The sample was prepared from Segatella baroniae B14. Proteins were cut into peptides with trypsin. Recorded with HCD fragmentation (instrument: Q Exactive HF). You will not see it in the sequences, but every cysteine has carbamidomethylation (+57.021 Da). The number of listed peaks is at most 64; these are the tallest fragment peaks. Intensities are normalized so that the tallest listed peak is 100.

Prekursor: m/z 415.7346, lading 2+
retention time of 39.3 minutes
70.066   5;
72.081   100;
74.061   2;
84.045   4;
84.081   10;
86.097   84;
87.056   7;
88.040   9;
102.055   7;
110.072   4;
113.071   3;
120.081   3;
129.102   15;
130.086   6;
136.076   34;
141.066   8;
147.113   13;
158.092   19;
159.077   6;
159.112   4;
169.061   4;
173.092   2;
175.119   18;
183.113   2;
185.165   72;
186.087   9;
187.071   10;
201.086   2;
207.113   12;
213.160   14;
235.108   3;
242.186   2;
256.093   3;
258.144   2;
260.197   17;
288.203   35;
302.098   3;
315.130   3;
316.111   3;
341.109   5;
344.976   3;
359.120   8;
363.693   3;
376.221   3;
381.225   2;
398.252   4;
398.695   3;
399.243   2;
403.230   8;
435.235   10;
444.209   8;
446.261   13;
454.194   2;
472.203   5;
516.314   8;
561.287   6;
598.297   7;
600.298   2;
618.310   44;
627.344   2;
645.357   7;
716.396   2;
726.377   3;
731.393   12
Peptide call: VLGN(+0.98)GELK (firm, 99%)
Mods: deamidation on N4
Formula: C36H63N9O13
Organism: Segatella baroniae
Ion assignments:
immonium V 72.081
immonium E-H2O 84.045
immonium K-NH3 84.081
immonium L/I 86.097
immonium E 102.055
y1-H2O 129.102
y1-NH3 130.086
y1 147.113
int(GE-CO) 159.077
int(GE-H2O) 169.061
a2 185.165
int(GE) 187.071
b2 213.160
a3 242.186
y2 260.197
int(N(+0.98)GE) 302.098
int(GN(+0.98)GE) 359.120
y4 446.261
y5 561.287
y6-H2O 600.298
y6 618.310
y7 731.393